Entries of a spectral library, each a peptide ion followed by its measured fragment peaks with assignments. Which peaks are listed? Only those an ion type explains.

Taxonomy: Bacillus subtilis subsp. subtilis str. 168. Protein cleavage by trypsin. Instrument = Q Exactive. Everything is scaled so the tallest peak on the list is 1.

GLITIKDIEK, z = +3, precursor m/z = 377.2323
1) 129.102:0.42 y1-H2O
2) 130.086:0.15 y1-NH3
3) 143.118:1.00 a2
4) 147.113:0.18 y1
5) 171.113:0.10 b2
6) 187.144:0.44 internal IT-CO
7) 197.128:0.04 internal IT-H2O
8) 215.138:0.12 internal IT
9) 258.144:0.03 y2-H2O
10) 357.210:0.03 internal IKD
11) 486.255:0.06 y4-H2O
12) 504.266:0.14 y4
13) 632.359:0.15 y5
14) 745.439:0.10 y6
15) 846.489:0.05 y7
Posterior probability: 99%

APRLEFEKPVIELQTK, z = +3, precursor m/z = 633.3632
1) 101.071:0.03 immonium Q
2) 102.056:0.05 immonium E
3) 120.081:0.11 immonium F
4) 129.102:1.00 y1-H2O
5) 130.086:0.09 y1-NH3
6) 147.113:0.15 y1
7) 230.150:0.04 y2-H2O
8) 248.161:0.16 y2
9) 310.214:0.03 internal PVI
10) 325.196:0.02 b3
11) 356.218:0.03 internal IEL
12) 358.207:0.02 y3-H2O
13) 376.215:0.05 y3
14) 439.255:0.04 internal PVIE
15) 489.306:0.06 y4
16) 567.325:0.11 b5
17) 618.342:0.07 y5
18) 714.387:0.11 b6
19) 731.431:0.23 y6
20) 830.492:0.08 y7
21) 843.435:0.38 b7
22) 927.552:0.34 y8
23) 971.529:0.36 b8
Posterior probability: 99%

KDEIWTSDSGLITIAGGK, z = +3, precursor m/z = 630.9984
1) 129.102:0.39 y1-H2O
2) 147.113:0.08 y1
3) 159.091:0.37 immonium W
4) 186.124:0.06 y2-H2O
5) 187.144:0.47 internal IT-CO
6) 204.135:0.09 y2
7) 215.140:0.26 internal IT
8) 261.155:0.40 y3
9) 332.194:0.51 y4
10) 445.275:0.35 y5
11) 486.260:0.17 b4
12) 546.325:1.00 y6
13) 659.409:0.70 y7
14) 672.328:0.19 b5
15) 773.385:0.10 b6
16) 829.506:0.07 y9
17) 1119.482:0.15 b10
18) 1232.578:0.13 b11
Posterior probability: 99%

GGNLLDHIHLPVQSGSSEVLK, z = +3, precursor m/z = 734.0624
1) 101.071:0.07 immonium Q
2) 110.072:0.21 immonium H
3) 115.051:0.08 b2
4) 129.102:0.22 y1-H2O
5) 130.086:0.16 y1-NH3
6) 147.113:0.32 y1
7) 169.134:0.63 internal PV-CO
8) 197.129:0.30 internal PV
9) 200.140:0.04 internal NL-CO
10) 211.144:0.07 internal LP
11) 223.156:0.06 internal HI-CO
12) 228.134:0.05 internal NL
13) 229.094:0.53 b3
14) 251.150:0.11 internal HI
15) 253.092:0.04 internal DH
16) 260.197:0.25 y2
17) 314.182:0.21 a4
18) 325.188:0.21 internal PVQ
19) 342.176:0.15 b4
20) 359.265:0.08 y3
21) 366.177:0.10 internal LDH
22) 458.738:0.05 y9-H2O++
23) 503.234:0.05 internal DHIH
24) 575.333:0.04 y5
25) 584.320:0.07 b11++
26) 662.370:0.04 y6
27) 707.345:0.12 b7
28) 719.393:0.17 y7
29) 806.425:0.44 y8
30) 820.432:0.19 b8
31) 873.451:0.08 y16++
32) 916.471:0.05 y9-H2O
33) 917.462:0.25 y9-NH3
34) 921.457:0.06 b18++
35) 929.494:0.34 a9
36) 934.484:0.45 y9
37) 957.491:0.96 b9
38) 1033.554:0.16 y10
39) 1042.578:0.28 a10
40) 1053.542:0.04 b10-NH3
41) 1070.574:0.74 b10
42) 1130.605:1.00 y11
43) 1243.686:0.10 y12
44) 1266.689:0.08 b12
45) 1380.735:0.05 y13
46) 1858.998:0.11 y17
47) 2200.170:0.10 precursor
Posterior probability: 99%

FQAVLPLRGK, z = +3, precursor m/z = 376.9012
1) 101.072:0.07 immonium Q
2) 120.081:1.00 immonium F
3) 129.102:0.07 y1-H2O
4) 130.087:0.03 y1-NH3
5) 143.118:0.18 internal AV-CO
6) 147.112:0.08 y1
7) 171.113:0.11 internal AV
8) 276.134:0.09 b2
9) 285.690:0.02 y5++
10) 347.173:0.06 b3
11) 473.319:0.04 y4
12) 570.373:0.42 y5
13) 683.457:0.07 y6
Posterior probability: 99%